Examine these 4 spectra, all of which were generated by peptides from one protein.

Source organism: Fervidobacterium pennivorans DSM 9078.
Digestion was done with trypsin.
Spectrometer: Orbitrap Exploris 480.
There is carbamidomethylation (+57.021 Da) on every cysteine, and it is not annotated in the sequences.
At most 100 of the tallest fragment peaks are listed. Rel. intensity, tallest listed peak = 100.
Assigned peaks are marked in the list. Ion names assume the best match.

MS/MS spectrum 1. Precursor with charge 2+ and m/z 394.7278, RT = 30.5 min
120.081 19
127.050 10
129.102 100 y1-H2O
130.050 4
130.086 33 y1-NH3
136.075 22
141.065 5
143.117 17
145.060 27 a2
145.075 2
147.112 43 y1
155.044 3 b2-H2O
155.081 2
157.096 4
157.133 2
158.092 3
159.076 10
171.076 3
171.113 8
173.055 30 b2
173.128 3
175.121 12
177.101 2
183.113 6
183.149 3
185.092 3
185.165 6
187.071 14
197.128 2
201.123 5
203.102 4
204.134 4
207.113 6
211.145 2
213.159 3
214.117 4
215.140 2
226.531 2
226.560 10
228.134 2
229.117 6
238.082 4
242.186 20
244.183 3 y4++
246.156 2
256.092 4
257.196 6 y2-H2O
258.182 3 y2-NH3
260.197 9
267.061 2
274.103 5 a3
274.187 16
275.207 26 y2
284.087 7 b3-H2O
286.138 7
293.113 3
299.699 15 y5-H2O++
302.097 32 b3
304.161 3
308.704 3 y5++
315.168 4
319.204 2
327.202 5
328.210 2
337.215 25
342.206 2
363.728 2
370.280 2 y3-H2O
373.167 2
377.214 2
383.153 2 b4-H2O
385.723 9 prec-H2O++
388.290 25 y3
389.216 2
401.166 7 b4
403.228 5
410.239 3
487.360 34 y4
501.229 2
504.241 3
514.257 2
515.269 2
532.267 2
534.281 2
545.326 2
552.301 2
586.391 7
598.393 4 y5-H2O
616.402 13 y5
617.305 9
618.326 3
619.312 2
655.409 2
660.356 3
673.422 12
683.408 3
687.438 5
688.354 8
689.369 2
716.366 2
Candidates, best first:
#1 GDEVLKK, probable, 95%

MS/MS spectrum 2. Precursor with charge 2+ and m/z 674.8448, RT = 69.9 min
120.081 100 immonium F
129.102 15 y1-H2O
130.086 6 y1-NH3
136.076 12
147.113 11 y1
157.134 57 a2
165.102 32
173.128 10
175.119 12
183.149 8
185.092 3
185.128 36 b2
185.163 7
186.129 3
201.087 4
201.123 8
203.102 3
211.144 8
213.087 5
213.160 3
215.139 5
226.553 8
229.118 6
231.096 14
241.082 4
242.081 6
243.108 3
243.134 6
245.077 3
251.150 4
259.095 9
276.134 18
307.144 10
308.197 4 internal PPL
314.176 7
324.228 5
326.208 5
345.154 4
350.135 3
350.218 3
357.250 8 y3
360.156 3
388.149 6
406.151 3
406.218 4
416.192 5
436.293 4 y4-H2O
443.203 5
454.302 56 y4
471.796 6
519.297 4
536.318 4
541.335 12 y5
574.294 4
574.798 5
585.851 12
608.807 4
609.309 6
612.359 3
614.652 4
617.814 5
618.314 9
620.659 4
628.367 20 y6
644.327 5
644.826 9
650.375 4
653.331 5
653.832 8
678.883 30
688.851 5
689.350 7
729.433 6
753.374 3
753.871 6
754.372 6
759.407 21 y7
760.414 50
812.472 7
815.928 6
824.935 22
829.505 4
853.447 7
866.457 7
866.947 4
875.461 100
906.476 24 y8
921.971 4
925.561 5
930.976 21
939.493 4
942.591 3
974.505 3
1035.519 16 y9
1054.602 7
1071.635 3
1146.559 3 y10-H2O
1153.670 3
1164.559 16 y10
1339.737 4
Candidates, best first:
#1 ALEEFMSSPPLK, secure, 99%

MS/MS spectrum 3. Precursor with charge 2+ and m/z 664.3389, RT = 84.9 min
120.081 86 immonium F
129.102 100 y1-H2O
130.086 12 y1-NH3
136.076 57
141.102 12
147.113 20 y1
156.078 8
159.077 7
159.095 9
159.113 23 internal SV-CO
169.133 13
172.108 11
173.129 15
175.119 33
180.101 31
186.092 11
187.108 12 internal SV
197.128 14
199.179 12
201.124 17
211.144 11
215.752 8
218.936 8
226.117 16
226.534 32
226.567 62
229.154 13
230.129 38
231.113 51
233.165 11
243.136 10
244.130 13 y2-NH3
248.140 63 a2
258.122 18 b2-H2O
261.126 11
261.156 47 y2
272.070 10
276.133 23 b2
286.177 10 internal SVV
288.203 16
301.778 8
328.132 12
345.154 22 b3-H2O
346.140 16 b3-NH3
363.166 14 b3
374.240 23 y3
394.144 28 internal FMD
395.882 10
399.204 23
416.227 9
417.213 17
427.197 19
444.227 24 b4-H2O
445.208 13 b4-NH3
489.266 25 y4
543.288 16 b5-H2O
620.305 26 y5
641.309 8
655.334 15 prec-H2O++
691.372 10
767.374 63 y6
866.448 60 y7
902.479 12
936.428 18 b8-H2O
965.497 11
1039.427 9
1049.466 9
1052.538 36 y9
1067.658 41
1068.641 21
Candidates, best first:
#1 QFSVVFMDLNK, secure, 99%

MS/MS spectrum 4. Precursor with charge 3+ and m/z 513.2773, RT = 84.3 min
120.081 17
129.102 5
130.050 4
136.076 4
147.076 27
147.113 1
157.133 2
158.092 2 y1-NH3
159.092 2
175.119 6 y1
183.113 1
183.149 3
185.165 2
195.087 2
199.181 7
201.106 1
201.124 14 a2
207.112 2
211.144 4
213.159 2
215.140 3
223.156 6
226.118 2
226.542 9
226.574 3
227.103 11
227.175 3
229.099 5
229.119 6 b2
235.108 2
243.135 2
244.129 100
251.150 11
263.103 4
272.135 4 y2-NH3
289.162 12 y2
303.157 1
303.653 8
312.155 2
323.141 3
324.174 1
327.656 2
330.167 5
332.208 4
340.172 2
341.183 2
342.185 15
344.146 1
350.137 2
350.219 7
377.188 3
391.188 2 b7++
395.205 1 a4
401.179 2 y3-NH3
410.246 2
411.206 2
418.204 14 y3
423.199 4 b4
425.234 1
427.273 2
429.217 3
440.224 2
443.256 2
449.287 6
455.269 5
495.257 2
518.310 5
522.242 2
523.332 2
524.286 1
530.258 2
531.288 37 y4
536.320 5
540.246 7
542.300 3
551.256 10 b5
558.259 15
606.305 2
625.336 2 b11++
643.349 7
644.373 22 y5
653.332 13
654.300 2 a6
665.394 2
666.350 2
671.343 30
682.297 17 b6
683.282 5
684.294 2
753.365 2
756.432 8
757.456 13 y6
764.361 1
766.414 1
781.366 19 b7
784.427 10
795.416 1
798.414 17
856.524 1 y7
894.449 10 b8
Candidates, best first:
#1 DLGHQMVLILENR, secure, 99%

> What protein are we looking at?
Diguanylate cyclase (GGDEF) domain-containing protein (Ferpe_1152, H9UCK9).

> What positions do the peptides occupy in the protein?
DLGHQMVLILENR (608-620), ALEEFMSSPPLK (643-654), QFSVVFMDLNK (655-665), GDEVLKK (678-684).

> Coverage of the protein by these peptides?
43 of its 773 residues (6%).